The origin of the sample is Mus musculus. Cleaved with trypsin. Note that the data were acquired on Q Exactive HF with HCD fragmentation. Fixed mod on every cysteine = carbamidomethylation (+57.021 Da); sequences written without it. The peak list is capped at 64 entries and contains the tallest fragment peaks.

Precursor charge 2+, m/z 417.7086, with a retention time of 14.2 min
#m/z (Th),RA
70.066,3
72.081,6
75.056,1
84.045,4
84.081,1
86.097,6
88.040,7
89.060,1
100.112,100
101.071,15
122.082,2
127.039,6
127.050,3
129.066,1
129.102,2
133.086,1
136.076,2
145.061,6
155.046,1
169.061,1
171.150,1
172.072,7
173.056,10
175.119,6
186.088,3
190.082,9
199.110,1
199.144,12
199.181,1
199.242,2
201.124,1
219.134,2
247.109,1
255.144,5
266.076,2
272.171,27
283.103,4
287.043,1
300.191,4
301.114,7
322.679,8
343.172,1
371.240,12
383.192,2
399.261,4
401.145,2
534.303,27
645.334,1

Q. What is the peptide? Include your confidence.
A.
1) DGQYVPR (confident)

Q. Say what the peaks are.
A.
70.07 → imm(P)
72.08 → imm(V)
84.05 → imm(Q-NH3)
88.04 → a1
101.07 → imm(Q)
136.08 → imm(Y)
145.06 → a2
155.05 → b2-H2O
173.06 → b2
175.12 → y1
255.14 → y2-NH3
272.17 → y2
283.10 → b3-H2O
301.11 → b3
371.24 → y3
534.30 → y4
645.33 → y5-NH3

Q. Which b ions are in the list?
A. b2 and b3.

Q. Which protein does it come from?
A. Anterior gradient protein 2 homolog (Agr2, O88312), residues 121 to 127; number of other genes with the same peptide: 1.

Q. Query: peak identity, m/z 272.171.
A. It is y2 at m/z 272.171: the last 2 residues (PR), charge 1+.

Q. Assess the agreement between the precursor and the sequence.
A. The computed m/z is 417.7089; the error is therefore -0.6 ppm.